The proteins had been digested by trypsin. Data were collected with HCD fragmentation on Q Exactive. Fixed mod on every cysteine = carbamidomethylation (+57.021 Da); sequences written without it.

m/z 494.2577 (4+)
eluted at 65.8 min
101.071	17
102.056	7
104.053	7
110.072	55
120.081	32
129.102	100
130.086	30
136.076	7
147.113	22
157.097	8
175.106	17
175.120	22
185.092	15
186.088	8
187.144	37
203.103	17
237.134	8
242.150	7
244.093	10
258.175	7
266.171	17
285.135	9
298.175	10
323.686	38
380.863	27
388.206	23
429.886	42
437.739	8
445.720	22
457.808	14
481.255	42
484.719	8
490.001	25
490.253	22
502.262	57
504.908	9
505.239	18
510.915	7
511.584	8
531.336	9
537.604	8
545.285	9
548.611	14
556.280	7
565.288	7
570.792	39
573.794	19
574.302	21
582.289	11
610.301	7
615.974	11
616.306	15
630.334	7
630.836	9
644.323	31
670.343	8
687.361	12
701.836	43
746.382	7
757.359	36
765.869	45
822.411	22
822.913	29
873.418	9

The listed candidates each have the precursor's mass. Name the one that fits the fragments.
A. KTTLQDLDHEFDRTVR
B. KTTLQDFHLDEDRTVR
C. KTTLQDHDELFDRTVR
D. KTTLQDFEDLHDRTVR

B
A count of matched b and y ions gives 14 for A, 19 for B, 14 for C and 16 for D.

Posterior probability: 0.99
Assigned peaks: y8++ at 502.262, H immonium at 110.072, y12++ at 765.869, y11++ at 701.836, y10+++ at 429.886, y9++ at 570.792, y5++ at 323.686, y12-NH3++ at 757.359, F immonium at 120.081, y10++ at 644.323, y13++ 13C at 822.913, y9+++ at 380.863, parent-NH3++++ at 490.001, y6++ at 388.206, y1 at 175.120, parent-NH3++++ 13C at 490.253, y7++ at 445.720, y13++ at 822.411, y4++ at 266.171, Q immonium at 101.071, int(TT-CO) at 175.106, int(TT) at 203.103, int(TT-H2O) at 185.092, y15+++ 13C at 616.306, y13+++ at 548.611, b6 at 687.361, y15+++ at 615.974, y14+++ at 582.289, int(QD) at 244.093, int(FH) at 285.135, y4 at 531.336, b6-NH3 at 670.343, b3-H2O++ at 157.097, E immonium at 102.056, int(LQ) at 242.150, y12+++ at 510.915